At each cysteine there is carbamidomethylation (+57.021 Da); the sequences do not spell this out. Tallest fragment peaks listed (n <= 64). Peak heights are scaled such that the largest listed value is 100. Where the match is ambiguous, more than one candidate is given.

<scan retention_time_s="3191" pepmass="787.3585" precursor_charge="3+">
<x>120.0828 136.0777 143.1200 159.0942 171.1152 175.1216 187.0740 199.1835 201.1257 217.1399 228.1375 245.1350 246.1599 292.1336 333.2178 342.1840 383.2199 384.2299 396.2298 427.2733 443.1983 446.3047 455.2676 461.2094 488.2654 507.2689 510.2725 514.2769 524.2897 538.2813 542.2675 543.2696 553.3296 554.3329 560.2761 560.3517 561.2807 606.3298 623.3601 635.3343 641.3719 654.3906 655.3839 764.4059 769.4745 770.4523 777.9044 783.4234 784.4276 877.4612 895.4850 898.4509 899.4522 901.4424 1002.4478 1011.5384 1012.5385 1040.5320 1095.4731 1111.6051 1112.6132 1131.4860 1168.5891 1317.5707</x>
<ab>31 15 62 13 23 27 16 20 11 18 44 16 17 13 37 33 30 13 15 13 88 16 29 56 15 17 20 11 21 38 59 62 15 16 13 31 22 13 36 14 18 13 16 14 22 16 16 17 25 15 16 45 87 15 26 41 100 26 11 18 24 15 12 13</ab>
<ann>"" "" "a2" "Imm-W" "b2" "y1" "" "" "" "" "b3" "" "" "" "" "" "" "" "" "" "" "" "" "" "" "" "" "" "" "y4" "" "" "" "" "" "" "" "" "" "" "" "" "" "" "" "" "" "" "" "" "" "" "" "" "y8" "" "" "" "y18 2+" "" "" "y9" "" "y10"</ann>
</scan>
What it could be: {"GLGEMNAEQLWETTM[Oxidation]DPEHR": "probable, 90%"}
Theoretical neutral mass: 2359.0209 Da
Share of listed intensity explained: 16%
Bonds covered: 7 of 19
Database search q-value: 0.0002
Species: Brochothrix thermosphacta
Neutral mass: 2359.054 Da
Stretches of unproven order: G1-L2, E4-L10, T13-D16, P17-H19

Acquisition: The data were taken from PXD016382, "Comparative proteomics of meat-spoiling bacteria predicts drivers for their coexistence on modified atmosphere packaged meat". Sample details: material: bacterial cells; medium: meat simulation medium; time: exponential growth phase. The digestion used trypsin. MS/MS on Q Exactive HF-X, fragmentation by HCD.